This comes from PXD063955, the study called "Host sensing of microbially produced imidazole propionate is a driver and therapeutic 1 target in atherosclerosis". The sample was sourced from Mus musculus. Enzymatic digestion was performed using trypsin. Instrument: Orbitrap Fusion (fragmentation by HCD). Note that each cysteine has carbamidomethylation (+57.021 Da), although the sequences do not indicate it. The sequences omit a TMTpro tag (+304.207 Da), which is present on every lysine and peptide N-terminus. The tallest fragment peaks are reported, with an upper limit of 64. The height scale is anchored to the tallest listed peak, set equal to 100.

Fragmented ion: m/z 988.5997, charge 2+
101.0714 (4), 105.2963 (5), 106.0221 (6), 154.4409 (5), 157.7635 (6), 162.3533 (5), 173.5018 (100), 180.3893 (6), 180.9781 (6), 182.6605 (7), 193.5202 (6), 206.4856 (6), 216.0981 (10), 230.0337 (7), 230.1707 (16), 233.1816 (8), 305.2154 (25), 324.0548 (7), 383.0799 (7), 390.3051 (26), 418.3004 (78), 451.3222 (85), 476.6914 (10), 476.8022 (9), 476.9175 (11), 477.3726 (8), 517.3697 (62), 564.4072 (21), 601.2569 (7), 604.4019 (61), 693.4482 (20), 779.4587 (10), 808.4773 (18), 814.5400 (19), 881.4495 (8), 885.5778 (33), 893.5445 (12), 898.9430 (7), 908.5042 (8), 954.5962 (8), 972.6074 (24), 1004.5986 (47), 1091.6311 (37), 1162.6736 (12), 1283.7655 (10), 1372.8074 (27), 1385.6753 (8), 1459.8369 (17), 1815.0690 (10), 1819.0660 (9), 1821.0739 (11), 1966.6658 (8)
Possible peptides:
#1 LVSPLASPVDEIK | secure
PTMs: only the fixed ones | Molecular formula: C78[13C]14H156N16[15N]4O26 | Calculated mass: 1975.1851 Da | Precursor error: -0.1 ppm | Share of listed intensity explained: 64% | Bond coverage: 10 of 12 | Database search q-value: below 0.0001 | Source protein: Protein ELYS (Ahctf1, Q8CJF7) | Organism: Mus musculus | Order taken from the database: P4-L5, P8-V9
Assignments: cleaved tag (305.22), a1 (390.31), b1 (418.30), y1 (451.32), b2 (517.37), y2 (564.41), b3 (604.40), y3 (693.45), y4 (808.48), b5 (814.54), b6 (885.58), b7-18 (954.60), b7 (972.61), y6 (1004.60), y7 (1091.63), y8 (1162.67), b10 (1283.77), y10 (1372.81), y11 (1459.84)